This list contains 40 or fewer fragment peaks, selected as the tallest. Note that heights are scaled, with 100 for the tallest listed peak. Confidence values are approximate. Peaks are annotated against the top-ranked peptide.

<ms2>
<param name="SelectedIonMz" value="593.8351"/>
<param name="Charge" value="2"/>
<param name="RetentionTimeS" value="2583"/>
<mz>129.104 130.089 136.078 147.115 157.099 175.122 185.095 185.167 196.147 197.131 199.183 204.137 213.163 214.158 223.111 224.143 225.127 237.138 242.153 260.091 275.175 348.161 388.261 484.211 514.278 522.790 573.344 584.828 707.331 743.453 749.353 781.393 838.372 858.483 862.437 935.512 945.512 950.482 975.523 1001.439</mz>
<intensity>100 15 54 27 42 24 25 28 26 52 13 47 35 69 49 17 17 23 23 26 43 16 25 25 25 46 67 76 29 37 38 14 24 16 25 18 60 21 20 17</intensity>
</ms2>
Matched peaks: 147.12 [y(1) +K]; 204.14 [y(2) +G]; 275.18 [y(3) +A]; 388.26 [y(4) +L]; 573.34 [y(6) +GQ]; 743.45 [y(8) +GL]; 858.48 [y(9) +D]; 945.51 [y(10) +S]; 242.15 [b(2) +QL]; 129.10 [y(1)-H2O]; 130.09 [y(1)-NH3]; 224.14 [b(2)-H2O]; 225.13 [b(2)-NH3]; 484.21 [b(5)-NH3]; 781.39 [b(8)-H2O]; 214.16 [a(2)]; 584.83 [precursor-H2O++]; 260.09 [internal SDG]
Top hit: QLSDGLGQLAGK (prob. 99%)
Modifications: none; Calculated mass: 1185.6354 Da; Precursor mass error: +17.1 ppm; Share of listed intensity explained: 52%; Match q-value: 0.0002; Neutral mass: 1185.656 Da

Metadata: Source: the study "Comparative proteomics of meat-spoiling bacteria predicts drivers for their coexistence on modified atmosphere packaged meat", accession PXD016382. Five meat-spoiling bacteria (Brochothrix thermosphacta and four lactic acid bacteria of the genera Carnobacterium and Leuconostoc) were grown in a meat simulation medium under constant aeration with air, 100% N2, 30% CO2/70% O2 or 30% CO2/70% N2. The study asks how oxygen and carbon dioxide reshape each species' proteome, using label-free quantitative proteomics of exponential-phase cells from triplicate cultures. Sample details: material: bacterial cells; medium: meat simulation medium; time: exponential growth phase. Proteins were digested with trypsin. Acquired on Q Exactive HF-X with HCD.